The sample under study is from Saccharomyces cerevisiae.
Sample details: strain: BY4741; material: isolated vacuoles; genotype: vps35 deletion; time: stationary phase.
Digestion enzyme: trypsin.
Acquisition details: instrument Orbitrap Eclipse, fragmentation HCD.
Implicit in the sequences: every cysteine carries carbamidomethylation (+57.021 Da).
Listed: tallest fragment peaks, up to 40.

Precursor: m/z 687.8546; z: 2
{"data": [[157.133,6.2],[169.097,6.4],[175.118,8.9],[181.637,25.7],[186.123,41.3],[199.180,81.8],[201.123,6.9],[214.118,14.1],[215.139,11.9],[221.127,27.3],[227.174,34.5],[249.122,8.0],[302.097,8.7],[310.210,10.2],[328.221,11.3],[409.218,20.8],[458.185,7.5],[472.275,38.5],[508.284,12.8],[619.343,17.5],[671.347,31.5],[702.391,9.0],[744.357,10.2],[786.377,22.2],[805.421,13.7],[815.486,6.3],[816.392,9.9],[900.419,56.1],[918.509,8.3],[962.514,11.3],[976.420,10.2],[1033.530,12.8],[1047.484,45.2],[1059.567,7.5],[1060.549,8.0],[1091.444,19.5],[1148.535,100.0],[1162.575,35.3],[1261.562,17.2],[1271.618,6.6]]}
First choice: LITFNDYVSFR (prob. 0.99)
Formula: C65H95N15O18
Calculated monoisotopic mass: 1373.6980 Da
Share of listed intensity explained: 57%
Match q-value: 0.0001
Protein: Putative Xaa-Pro aminopeptidase FRA1 (FRA1, Q07825)
Organism: Saccharomyces cerevisiae
Explained peaks:
ion	m/z
y9+	1148.535
a2+	199.180
y7+	900.419
y8+	1047.484
b2+	227.174
y5+	671.347
internal TF-CO	221.127
y6+	786.377
y3+	409.218
y4+	508.284
internal IT	215.139
b3+	328.221
b3-H2O+	310.210
y1+	175.118
internal TF	249.122